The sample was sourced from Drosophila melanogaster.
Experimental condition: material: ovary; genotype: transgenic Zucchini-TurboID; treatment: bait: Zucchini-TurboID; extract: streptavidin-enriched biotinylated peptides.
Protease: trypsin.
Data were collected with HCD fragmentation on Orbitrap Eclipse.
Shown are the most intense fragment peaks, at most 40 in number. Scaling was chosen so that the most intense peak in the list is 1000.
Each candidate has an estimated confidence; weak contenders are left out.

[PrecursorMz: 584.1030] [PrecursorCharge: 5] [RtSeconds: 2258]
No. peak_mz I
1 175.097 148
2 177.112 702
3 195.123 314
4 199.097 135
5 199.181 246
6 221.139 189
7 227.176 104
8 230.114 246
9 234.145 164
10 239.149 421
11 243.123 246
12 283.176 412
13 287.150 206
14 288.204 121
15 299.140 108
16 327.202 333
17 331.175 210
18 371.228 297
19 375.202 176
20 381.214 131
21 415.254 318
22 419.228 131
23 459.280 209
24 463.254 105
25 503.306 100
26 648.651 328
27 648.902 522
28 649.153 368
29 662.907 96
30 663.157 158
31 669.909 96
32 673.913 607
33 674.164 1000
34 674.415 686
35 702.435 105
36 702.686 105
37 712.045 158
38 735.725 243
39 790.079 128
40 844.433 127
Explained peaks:
735.725,y18³⁺
234.145,y2
712.045,y17³⁺
381.214,y3
790.079,y19³⁺
844.433,y20³⁺
Matches:
1. GVTQYYAFVQERQKVHC[Carbamidomethyl]LNTLFSK - probable
Modified residues: carbamidomethylation on C17 | Molecular formula: C132H202N36O37S | Precursor error: +1.2 ppm | Matched intensity: 9% | Bond coverage: 6 of 23 | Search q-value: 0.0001 | Source protein: ATP-dependent RNA helicase me31b (me31B, P23128) | Protein's organism: Drosophila melanogaster | Order not shown by the fragments: G1-Q4, F8-L21, S23-K24